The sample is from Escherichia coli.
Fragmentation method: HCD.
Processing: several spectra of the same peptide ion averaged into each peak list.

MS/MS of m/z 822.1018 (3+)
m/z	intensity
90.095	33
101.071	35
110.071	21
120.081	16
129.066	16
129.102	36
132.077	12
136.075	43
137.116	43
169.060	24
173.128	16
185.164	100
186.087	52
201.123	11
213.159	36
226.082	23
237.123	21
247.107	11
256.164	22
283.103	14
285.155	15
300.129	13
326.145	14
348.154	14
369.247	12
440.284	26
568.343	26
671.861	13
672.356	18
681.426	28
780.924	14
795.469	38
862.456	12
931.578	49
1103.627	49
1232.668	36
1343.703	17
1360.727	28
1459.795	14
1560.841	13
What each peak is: 256.164 [y2], 369.247 [y3], 440.284 [y4], 568.343 [y5], 681.426 [y6], 795.469 [y7], 931.578 [y8], 1103.627 [y10], 1360.727 [y12], 1459.795 [y13], 1560.841 [y14], 780.924 [y14^2+], 862.456 [y15^2+], 213.159 [b2], 671.861 [y12-H2O^2+], 672.356 [y12-NH3^2+], 185.164 [a2], 173.128 [int TV-CO], 186.087 [int GQ], 201.123 [int TV], 285.155 [int VGQ], 300.129 [int GQN], 101.071 [imm. Q], 136.075 [imm. Y]
Interpretation: LVGQNQTYTVQEGDK[Label:13C(6)15N(2)]NLQAIAR[Label:13C(6)15N(4)] (99%)
Modifications: a heavy SILAC label on K15 and a heavy SILAC label on R22
Elemental formula: C92[13C]12H172N26[15N]6O36
Calculated monoisotopic mass: 2463.2837 Da
Cleavages seen: 13 of 21
From protein: Probable L,D-transpeptidase YnhG (ynhG, P76193)
Residues: 35-56
Taxon: Escherichia coli
Order not fixed by the main ion series: L1-V2, G3-T7, Q11-E12, G13-D14, A21-R22